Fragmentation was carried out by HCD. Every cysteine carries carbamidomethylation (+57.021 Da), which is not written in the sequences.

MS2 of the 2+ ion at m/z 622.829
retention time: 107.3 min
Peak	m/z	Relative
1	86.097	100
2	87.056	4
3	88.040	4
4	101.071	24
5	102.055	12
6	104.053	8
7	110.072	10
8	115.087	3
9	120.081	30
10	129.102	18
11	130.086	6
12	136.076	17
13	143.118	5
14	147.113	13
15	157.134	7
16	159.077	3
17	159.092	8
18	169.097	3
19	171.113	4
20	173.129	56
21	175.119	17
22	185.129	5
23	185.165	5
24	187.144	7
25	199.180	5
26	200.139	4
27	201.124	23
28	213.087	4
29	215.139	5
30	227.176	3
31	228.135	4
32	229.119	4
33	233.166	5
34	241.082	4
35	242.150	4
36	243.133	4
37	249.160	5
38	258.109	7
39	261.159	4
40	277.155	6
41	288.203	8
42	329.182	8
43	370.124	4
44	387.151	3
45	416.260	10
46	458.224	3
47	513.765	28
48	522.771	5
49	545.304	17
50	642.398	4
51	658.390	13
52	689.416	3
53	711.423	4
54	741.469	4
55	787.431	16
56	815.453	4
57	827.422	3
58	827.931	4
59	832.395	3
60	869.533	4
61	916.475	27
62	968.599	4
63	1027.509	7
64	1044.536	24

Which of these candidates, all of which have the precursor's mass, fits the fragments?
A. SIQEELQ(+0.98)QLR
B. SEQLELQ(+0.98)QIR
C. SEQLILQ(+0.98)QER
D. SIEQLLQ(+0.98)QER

A, that is, SIQEELQ(+0.98)QLR.

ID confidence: probable
Fragment ions:
- 86.097: Imm-L/I
- 101.071: Imm-Q
- 102.055: Imm-E
- 173.129: a(2)+
- 175.119: y(1)+
- 201.124: b(2)+
- 215.139: internal EL-CO
- 242.150: internal IQ
- 243.133: internal EL
- 258.109: internal QE
- 288.203: y(2)+
- 329.182: b(3)+
- 387.151: internal QEE
- 416.260: y(3)+
- 458.224: b(4)+
- 513.765: y(8)-H2O++
- 522.771: y(8)++
- 545.304: y(4)+
- 658.390: y(5)+
- 787.431: y(6)+
- 916.475: y(7)+
- 1027.509: y(8)-NH3+
- 1044.536: y(8)+